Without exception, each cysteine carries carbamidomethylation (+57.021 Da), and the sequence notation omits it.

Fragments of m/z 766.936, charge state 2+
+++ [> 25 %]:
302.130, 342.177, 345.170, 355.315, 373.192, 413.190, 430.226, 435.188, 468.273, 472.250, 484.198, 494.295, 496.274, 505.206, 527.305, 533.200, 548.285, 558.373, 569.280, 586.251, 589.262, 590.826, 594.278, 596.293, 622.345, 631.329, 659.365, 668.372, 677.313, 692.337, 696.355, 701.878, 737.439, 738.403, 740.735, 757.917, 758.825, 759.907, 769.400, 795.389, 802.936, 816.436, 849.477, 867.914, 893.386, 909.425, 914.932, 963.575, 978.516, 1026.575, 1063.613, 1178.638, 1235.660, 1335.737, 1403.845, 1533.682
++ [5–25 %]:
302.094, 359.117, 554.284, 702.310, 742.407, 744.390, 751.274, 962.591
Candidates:
  VVVGDTLNIQAYIK, probability 0.90
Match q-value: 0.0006; Source protein: Complement component c3b, tandem duplicate 2 (LOC109047018, A0A8C2FSH7); Neutral mass: 1531.857 Da; Order not shown by the fragments: T6-L7, N8-I9, A11-K14
Fragment assignments: y4 = 494.30; y5 = 622.35; y7 = 849.48; y9 = 1063.61; y10 = 1178.64; y11 = 1235.66

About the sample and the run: Cleaved with trypsin. Spectra were acquired on timsTOF Pro.